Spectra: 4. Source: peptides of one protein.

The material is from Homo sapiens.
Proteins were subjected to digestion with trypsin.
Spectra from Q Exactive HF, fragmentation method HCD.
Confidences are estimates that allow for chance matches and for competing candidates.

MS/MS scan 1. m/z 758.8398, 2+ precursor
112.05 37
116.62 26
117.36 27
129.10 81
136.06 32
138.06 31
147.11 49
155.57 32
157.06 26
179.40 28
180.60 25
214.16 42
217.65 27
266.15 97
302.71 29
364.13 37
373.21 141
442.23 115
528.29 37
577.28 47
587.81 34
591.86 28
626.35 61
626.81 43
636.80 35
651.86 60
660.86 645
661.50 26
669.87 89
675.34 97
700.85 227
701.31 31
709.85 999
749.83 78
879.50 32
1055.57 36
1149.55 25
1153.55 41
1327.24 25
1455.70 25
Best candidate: S[Phospho]PVKEEVKS[Phospho]PEK, very high
Interpreted peaks: 147.11 [y1]; 373.21 [y3]; 1153.55 [y9]; 577.28 [y9++]; 626.81 [y10++]; 675.34 [y11++]; 364.13 [b3]; 129.10 [y1-H2O]; 442.23 [y4-H3PO4]; 1055.57 [y9-H3PO4]; 528.29 [y9-H3PO4++]; 626.35 [y11-H3PO4++]; 266.15 [b3-H3PO4]; 879.50 [b8-H3PO4]; 636.80 [b11-H3PO4++]; 709.85 [p-H3PO4++]; 749.83 [p-H2O++]

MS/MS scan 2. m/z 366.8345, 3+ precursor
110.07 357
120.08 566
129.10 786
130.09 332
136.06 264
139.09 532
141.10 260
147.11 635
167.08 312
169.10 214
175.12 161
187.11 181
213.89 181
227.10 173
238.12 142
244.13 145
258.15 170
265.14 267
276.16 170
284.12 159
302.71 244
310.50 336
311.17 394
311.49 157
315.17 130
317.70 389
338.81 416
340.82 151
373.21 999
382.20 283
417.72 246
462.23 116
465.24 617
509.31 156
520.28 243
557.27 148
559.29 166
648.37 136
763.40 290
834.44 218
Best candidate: S[Phospho]PADKFPEK, very high
Interpreted peaks: 147.11 [y1]; 276.16 [y2]; 373.21 [y3]; 187.11 [y3++]; 520.28 [y4]; 648.37 [y5]; 763.40 [y6]; 382.20 [y6++]; 834.44 [y7]; 417.72 [y7++]; 311.17 [y8+++]; 129.10 [y1-H2O]; 130.09 [y1-NH3]; 258.15 [y2-H2O]; 167.08 [b2-H3PO4]; 238.12 [b3-H3PO4]; 141.10 [PA-CO internal]; 169.10 [PA internal]; 227.10 [PE internal]; 244.13 [DK internal]; 284.12 [PAD internal]; 315.17 [ADK internal]; 462.23 [ADKF internal]; 559.29 [PADKF internal]; 120.08 [imm F]

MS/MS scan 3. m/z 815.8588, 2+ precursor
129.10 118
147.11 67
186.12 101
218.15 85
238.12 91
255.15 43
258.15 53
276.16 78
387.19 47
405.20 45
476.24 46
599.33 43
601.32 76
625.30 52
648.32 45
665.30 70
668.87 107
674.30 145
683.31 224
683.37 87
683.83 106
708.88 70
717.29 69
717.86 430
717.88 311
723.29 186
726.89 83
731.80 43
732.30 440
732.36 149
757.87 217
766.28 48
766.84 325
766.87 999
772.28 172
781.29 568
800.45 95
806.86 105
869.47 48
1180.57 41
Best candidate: S[Phospho]PAEAKS[Phospho]PVKEEAK, very high
Interpreted peaks: 147.11 [y1]; 218.15 [y2]; 476.24 [y4]; 800.45 [y7]; 648.32 [y11++]; 683.83 [y12++]; 732.36 [y13++]; 129.10 [y1-H2O]; 869.47 [y8-H3PO4]; 599.33 [y11-H3PO4++]; 683.37 [y13-H3PO4++]; 238.12 [b3-H3PO4]; 766.87 [p-H3PO4++]; 806.86 [p-H2O++]; 387.19 [KEE internal]

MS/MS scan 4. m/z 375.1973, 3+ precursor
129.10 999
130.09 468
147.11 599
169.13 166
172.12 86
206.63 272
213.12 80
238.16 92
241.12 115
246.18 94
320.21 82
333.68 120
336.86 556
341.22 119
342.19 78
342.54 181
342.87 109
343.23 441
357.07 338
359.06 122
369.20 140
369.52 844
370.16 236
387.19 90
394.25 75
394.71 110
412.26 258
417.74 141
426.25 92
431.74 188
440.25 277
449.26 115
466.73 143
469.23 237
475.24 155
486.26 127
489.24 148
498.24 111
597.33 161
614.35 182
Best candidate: KEEVKS[Phospho]PVK, very high
Interpreted peaks: 147.11 [y1]; 246.18 [y2]; 343.23 [y3]; 172.12 [y3++]; 369.20 [y6++]; 498.24 [y8++]; 387.19 [b3]; 486.26 [b4]; 614.35 [b5]; 489.24 [b8++]; 129.10 [y1-H2O]; 130.09 [y1-NH3]; 412.26 [y4-H3PO4]; 206.63 [y4-H3PO4++]; 320.21 [y6-H3PO4++]; 449.26 [y8-H3PO4++]; 241.12 [b2-NH3]; 370.16 [b3-NH3]; 469.23 [b4-NH3]; 597.33 [b5-NH3]; 342.19 [b6-H3PO4++]; 440.25 [b8-H3PO4++]; 342.54 [p-H3PO4+++]; 369.52 [p-NH3+++]

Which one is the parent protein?
Neurofilament heavy polypeptide (NEFH, P12036).

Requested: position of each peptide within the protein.
SPAEAKSPVKEEAK (614-627), SPADKFPEK (776-784), SPVKEEVKSPEK (787-798), KEEVKSPVK (817-825).

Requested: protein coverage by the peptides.
Residues covered: 44; residues in the protein: 1020; coverage: 4%.